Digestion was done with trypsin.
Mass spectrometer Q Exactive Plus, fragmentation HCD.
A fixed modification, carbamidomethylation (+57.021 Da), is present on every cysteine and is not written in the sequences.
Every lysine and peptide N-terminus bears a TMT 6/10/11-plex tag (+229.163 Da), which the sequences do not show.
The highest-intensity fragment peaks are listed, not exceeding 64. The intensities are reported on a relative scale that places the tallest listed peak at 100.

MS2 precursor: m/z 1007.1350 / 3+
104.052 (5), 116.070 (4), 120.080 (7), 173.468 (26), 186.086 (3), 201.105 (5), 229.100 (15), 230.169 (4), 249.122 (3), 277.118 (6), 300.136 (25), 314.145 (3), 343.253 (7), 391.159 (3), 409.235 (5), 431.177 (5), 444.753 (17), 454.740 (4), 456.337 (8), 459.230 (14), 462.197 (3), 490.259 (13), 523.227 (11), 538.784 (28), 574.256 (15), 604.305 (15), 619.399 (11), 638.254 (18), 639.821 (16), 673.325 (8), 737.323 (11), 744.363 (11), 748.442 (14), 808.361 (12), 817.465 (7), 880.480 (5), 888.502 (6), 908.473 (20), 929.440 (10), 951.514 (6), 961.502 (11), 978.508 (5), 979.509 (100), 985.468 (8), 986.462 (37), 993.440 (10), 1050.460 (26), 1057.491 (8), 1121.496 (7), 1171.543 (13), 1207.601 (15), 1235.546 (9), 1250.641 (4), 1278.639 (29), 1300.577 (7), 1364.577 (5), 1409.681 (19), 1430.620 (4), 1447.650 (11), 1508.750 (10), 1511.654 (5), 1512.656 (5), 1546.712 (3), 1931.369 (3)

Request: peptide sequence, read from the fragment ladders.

The precursor appears at m/z 1007.1350 with charge 3+; its neutral mass is 3018.383 Da.

In the y series, reading runs from the C-terminus and begins at water plus a proton (19.018):
y(n) 523.227: +504.209 = an open gap
y(n) 638.254: +115.027 = D
y(n) 737.323: +99.069 = V
y(n) 808.361: +71.038 = A
y(n) 993.440: +185.079 = a mass that would fit A + N, or G + Q
y(n) 1050.460: +57.020 = G
y(n) 1121.496: +71.036 = A
y(n) 1235.546: +114.050 = N
y(n) 1364.577: +129.031 = E
y(n) 1511.654: +147.077 = F
From the end of the y ladder to the whole peptide (MH+): 1507.74 = an open gap

b ions, from the N-terminus, starting at a proton (1.007):
b1 343.253: +342.246 = L/I with the terminal +229.16
b2 456.337: +113.084 = L/I
b3 619.399: +163.062 = Y
b4 748.442: +129.043 = E
b5 908.473: +160.031 = C(+57.02)
b6 979.509: +71.036 = A
b8 1207.601: +228.092 = a mass that would fit D + L/I, or E + V, or M + P, or N + N
b9 1278.639: +71.038 = A
b10 1409.681: +131.042 = M
b11 1508.750: +99.069 = V

Result: LLYECA(228.092 Da)AMVFENAG(185.079 Da)AVD(504.209 Da), incomplete where a mass is shown. L = Leu or Ile.

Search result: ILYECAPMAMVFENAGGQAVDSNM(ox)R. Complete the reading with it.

228.092 = PM (calculated 228.093)
185.079 = GQ (calculated 185.080)
504.209 = SNM(ox)R (calculated 504.211)
Calculated mass 3018.391 Da; observed 3018.383 Da.

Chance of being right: 99%
Ion assignments:
  104.05 M immonium
  120.08 F immonium
  186.09 internal NA
  201.11 internal PM-CO
  229.10 internal PM
  230.17 cleaved tag
  249.12 internal FE-CO
  277.12 internal FE
  300.14 internal APM
  314.15 internal AGGQ
  343.25 b1
  391.16 internal FEN
  431.18 internal PMAM
  456.34 b2
  459.23 y4-CH4SO
  462.20 internal FENA
  523.23 y4
  574.26 y5-CH4SO
  619.40 b3
  638.25 y5
  673.33 y6-CH4SO
  737.32 y6
  744.36 y7-CH4SO
  748.44 b4
  808.36 y7
  880.48 a5
  908.47 b5
  929.44 y9-CH4SO
  951.51 a6
  961.50 b6-H2O
  979.51 b6
  986.46 y10-CH4SO
  993.44 y9
  1050.46 y10
  1121.50 y11
  1171.54 y12-CH4SO
  1207.60 b8
  1235.55 y12
  1250.64 a9
  1278.64 b9
  1300.58 y13-CH4SO
  1364.58 y13
  1409.68 b10
  1447.65 y14-CH4SO
  1508.75 b11
  1511.65 y14
  1512.66 y14 M+1
  1546.71 y15-CH4SO